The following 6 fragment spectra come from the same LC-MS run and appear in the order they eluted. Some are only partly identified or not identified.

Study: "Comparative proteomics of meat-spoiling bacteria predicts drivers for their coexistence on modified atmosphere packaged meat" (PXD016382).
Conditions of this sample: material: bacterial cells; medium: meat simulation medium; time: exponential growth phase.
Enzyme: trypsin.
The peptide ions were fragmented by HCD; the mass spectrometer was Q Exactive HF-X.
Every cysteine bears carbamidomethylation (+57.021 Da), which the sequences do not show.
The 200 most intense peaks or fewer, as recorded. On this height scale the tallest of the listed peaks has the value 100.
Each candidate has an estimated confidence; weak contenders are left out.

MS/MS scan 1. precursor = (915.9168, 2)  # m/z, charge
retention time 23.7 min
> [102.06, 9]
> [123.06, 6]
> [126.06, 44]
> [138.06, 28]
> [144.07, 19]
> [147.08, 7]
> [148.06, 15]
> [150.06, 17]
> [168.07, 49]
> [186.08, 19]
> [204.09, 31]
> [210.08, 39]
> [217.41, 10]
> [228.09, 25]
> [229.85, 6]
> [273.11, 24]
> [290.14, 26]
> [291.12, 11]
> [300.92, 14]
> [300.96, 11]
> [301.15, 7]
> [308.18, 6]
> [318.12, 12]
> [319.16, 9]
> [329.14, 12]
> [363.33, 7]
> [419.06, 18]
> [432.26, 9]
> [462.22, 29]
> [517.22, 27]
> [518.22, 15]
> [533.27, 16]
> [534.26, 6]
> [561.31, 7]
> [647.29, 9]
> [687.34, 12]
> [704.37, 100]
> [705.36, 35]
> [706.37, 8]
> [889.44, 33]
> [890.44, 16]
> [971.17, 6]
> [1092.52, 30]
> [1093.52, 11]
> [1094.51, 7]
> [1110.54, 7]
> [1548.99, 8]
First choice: none found

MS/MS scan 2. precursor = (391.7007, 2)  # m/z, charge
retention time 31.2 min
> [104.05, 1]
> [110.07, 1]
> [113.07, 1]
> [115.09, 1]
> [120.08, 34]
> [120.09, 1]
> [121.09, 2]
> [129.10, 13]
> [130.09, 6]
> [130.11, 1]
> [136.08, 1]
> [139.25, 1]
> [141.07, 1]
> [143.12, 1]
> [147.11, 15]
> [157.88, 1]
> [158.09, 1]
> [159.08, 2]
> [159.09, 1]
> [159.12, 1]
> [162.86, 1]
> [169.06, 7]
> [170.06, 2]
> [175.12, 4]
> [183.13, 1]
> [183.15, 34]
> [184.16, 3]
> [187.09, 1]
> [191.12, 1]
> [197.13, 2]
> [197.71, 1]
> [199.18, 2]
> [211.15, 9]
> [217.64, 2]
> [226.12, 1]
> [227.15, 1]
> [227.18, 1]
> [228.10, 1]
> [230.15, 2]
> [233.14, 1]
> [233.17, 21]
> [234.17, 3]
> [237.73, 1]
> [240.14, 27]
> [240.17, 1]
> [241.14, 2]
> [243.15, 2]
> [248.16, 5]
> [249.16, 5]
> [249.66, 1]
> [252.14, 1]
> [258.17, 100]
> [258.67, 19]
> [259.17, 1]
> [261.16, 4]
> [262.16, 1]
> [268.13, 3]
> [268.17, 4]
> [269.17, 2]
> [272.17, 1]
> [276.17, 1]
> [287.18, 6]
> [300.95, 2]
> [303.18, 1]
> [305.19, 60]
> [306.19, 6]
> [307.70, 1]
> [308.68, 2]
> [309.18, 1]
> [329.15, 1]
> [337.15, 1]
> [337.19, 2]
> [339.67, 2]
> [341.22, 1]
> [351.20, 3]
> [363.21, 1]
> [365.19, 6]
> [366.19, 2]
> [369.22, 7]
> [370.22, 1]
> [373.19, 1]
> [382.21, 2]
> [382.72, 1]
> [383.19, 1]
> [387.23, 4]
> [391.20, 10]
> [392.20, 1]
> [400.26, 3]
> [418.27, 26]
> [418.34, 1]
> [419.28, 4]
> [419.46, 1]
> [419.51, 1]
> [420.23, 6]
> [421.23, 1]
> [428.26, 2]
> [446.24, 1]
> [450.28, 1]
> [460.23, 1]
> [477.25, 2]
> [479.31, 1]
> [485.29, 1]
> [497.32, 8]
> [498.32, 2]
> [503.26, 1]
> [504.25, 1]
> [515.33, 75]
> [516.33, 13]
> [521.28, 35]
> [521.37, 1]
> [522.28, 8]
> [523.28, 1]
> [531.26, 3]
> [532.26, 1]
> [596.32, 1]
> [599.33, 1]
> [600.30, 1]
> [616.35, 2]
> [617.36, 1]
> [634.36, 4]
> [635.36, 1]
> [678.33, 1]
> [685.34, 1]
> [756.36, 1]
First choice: no confident match

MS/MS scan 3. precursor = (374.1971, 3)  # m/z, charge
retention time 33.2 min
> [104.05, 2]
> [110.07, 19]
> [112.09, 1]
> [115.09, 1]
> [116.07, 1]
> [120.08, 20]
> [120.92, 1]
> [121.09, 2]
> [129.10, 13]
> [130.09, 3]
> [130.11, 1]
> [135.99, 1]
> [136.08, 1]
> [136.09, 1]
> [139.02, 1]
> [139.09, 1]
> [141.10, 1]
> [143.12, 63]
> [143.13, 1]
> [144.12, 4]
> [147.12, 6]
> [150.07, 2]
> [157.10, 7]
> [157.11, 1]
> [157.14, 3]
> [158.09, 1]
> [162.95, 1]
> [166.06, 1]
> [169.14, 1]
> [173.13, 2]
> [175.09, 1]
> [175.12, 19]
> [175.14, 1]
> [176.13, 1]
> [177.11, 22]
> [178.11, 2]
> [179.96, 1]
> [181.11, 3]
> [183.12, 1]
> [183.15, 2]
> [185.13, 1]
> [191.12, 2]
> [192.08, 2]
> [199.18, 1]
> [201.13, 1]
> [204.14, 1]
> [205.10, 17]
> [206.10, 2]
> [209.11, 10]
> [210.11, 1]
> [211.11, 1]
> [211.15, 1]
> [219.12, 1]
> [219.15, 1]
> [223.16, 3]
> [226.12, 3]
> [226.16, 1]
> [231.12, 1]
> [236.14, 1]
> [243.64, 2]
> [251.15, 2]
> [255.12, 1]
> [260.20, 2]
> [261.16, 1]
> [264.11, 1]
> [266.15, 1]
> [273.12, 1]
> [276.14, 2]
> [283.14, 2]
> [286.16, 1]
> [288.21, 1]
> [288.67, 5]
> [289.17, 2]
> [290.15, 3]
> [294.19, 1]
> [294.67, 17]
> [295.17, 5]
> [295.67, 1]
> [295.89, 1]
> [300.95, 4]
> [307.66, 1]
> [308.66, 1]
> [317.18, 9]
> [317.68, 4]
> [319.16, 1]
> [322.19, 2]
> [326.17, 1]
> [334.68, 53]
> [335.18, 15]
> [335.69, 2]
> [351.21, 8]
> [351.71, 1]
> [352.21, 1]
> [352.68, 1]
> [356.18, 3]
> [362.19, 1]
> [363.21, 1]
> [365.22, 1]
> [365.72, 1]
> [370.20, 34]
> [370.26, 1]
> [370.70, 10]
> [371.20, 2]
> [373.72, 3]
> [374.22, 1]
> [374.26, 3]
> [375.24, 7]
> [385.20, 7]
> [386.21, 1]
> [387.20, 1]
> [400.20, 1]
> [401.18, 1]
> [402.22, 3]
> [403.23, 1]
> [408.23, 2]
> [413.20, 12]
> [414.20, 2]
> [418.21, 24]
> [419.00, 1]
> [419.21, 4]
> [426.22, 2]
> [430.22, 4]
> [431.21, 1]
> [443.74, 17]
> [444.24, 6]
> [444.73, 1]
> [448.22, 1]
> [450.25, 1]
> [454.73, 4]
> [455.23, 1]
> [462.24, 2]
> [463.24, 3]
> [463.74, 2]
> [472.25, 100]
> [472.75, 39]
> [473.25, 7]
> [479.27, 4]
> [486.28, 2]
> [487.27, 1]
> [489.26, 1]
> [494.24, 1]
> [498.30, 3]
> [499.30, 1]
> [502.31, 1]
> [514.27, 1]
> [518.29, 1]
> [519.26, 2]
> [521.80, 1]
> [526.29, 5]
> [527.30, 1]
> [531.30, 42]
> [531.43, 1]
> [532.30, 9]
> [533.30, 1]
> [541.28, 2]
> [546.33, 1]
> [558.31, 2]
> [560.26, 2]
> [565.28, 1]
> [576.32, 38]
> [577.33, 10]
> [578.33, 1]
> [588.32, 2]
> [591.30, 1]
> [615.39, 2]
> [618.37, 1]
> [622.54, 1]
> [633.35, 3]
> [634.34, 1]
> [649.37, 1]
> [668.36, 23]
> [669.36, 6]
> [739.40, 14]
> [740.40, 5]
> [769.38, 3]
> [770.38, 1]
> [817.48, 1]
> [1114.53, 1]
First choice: no confident match

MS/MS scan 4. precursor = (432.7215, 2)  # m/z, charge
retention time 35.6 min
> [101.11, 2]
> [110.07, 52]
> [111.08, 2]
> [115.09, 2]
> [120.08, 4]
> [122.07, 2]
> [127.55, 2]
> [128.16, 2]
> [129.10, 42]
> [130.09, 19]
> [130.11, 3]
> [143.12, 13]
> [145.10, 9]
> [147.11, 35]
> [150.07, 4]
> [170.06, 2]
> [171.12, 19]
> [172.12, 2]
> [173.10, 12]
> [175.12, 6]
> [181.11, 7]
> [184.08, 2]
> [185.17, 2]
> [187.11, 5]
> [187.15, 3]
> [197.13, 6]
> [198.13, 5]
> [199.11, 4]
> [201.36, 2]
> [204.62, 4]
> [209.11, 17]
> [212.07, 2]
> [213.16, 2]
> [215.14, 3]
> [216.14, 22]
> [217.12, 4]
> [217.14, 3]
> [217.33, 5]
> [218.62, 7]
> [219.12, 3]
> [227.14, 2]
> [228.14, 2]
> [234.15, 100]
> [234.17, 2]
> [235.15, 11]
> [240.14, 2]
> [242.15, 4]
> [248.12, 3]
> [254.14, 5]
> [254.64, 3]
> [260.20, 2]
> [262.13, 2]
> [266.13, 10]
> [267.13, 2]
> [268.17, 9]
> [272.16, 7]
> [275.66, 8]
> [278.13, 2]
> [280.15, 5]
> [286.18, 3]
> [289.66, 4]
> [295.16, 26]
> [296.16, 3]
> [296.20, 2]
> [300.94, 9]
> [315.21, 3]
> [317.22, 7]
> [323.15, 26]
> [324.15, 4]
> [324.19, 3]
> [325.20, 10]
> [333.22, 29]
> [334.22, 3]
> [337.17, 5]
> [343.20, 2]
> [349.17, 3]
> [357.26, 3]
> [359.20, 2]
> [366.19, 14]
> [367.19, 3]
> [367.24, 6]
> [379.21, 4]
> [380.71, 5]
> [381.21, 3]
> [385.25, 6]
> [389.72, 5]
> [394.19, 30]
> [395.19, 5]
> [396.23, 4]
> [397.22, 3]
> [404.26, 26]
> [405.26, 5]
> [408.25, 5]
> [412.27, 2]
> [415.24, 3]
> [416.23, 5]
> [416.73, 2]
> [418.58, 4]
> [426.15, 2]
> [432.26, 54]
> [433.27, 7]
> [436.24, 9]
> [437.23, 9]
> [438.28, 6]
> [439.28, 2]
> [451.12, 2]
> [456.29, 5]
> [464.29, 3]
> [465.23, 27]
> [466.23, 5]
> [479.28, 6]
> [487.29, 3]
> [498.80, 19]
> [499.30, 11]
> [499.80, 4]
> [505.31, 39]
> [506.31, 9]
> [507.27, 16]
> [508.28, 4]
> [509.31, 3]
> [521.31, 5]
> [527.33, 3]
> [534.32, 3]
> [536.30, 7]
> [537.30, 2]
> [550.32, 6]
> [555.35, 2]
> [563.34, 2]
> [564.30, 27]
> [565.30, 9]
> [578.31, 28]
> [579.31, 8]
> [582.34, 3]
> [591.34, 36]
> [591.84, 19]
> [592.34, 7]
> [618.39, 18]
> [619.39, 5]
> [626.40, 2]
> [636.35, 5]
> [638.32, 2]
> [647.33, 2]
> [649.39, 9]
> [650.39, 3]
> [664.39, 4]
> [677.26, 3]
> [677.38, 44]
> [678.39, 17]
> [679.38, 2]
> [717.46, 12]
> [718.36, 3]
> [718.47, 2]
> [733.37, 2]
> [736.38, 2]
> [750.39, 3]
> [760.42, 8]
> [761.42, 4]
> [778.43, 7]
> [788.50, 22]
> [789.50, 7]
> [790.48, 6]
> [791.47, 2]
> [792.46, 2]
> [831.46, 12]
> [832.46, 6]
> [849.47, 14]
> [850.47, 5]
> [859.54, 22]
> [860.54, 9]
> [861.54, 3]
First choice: NNDGFGLK (fair)
Interpreted peaks: 101.11 immonium K; 120.08 immonium F; 129.10 y1-H2O; 130.09 y1-NH3; 130.11 y1-H2O M+1; 147.11 y1; 212.07 b2-NH3; 260.20 y2; 317.22 y3; 464.29 y4; 521.31 y5; 636.35 y6; 733.37 y7-NH3; 750.39 y7
Likely interfering peptide: LGGAHAAVITAVSK, 3+, precursor 432.26. Ions: 171.12 b2; 228.14 b3; 234.15 y2; 333.22 y3; 404.26 y4; 436.24 b5; 505.31 y5; 507.27 b6; 578.31 b7; 618.39 y6; 677.38 b8; 717.46 y7; 788.50 y8; 859.54 y9

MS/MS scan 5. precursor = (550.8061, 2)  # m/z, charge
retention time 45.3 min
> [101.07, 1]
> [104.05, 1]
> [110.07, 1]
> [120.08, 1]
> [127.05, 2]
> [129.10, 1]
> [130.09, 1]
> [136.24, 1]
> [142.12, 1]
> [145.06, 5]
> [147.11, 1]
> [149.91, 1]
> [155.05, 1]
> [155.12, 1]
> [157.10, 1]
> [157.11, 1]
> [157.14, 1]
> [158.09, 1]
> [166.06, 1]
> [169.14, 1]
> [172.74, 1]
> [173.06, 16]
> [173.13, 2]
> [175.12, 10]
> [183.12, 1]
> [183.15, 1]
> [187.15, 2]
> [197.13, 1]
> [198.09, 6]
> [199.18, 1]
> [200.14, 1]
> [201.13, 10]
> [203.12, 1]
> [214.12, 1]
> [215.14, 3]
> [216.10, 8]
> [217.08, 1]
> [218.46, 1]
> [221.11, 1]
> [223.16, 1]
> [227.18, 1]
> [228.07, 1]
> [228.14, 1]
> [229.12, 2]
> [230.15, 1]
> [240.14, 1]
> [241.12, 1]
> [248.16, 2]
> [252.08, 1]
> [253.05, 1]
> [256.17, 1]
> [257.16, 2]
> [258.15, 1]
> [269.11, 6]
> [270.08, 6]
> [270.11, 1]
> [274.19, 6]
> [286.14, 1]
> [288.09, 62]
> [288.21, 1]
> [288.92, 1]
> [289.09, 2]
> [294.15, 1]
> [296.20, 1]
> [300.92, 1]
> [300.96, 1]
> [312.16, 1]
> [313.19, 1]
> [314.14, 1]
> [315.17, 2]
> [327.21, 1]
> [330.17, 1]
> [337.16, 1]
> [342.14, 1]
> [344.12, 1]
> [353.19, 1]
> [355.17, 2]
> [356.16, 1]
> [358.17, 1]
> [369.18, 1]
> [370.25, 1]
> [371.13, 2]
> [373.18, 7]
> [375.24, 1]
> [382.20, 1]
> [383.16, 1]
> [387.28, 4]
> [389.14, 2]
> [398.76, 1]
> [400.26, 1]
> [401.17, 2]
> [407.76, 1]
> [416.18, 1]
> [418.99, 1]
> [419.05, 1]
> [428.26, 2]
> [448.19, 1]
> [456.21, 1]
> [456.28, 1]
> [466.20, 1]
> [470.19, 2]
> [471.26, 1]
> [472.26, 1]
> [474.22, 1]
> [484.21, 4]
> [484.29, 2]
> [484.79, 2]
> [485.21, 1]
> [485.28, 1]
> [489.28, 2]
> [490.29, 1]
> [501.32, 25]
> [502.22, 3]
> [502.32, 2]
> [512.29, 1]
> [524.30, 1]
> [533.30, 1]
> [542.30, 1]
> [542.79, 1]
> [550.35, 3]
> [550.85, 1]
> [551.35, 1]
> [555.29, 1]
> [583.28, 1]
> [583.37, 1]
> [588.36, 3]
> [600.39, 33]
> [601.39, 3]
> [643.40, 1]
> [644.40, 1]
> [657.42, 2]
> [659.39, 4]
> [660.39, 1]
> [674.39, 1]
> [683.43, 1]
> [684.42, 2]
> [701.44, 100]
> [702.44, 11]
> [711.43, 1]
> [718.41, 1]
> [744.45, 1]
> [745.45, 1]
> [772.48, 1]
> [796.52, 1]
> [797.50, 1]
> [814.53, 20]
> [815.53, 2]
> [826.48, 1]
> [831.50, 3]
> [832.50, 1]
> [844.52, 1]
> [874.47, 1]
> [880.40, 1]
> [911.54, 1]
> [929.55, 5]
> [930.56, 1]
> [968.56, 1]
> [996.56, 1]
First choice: unassigned

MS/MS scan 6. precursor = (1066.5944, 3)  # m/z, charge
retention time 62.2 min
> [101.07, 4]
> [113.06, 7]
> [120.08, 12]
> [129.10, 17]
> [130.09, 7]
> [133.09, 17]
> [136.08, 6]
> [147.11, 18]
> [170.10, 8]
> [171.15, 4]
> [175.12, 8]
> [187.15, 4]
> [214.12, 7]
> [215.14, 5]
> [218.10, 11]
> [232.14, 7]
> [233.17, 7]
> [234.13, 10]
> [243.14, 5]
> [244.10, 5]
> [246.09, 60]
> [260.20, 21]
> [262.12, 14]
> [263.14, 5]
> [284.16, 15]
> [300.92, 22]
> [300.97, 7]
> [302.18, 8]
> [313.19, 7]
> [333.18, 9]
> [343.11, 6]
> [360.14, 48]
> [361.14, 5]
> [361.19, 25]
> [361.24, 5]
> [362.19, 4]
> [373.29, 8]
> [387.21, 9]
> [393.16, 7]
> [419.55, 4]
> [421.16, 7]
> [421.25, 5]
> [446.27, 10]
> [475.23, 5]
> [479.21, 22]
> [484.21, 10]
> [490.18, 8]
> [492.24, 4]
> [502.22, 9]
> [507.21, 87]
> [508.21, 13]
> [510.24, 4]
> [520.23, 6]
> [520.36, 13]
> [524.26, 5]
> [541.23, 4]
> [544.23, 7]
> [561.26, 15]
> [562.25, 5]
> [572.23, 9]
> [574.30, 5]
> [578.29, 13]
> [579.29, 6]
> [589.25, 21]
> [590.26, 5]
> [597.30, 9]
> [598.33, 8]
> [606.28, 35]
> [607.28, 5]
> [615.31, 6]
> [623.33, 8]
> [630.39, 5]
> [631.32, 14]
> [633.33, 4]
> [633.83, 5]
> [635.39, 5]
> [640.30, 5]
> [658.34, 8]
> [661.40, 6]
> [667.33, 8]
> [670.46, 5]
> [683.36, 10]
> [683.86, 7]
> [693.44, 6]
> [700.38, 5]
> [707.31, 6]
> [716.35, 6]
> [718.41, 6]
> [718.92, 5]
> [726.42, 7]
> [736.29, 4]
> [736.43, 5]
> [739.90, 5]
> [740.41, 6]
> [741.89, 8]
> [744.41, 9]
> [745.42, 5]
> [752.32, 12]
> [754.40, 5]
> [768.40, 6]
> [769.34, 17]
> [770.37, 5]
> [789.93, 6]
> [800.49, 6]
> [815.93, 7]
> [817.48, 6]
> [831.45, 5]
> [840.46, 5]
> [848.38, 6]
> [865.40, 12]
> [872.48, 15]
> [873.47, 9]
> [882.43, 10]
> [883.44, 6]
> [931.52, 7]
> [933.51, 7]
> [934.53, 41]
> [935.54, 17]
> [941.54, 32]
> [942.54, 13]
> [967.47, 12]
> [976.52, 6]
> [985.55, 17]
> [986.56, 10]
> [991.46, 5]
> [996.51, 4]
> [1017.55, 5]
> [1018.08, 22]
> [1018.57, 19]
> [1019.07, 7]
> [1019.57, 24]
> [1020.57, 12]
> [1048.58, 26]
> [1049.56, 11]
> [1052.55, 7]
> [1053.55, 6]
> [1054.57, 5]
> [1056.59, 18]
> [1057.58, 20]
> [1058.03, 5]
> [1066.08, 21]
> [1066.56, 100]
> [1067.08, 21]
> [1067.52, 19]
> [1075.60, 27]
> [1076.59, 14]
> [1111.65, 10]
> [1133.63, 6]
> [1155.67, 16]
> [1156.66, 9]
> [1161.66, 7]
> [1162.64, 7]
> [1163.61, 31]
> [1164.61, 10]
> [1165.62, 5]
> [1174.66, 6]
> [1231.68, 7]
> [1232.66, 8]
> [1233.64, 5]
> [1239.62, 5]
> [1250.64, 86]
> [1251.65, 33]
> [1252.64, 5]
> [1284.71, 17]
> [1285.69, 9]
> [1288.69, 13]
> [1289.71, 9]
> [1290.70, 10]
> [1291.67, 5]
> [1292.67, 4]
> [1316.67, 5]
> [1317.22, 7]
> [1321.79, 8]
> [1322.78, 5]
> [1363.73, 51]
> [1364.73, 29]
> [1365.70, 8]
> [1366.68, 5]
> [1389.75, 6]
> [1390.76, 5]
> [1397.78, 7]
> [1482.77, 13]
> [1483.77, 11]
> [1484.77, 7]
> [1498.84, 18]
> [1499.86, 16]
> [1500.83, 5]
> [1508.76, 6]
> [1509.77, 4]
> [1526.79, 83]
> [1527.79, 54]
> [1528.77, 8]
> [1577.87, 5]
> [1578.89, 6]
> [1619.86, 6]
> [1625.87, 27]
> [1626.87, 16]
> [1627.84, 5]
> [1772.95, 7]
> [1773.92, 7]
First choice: not identified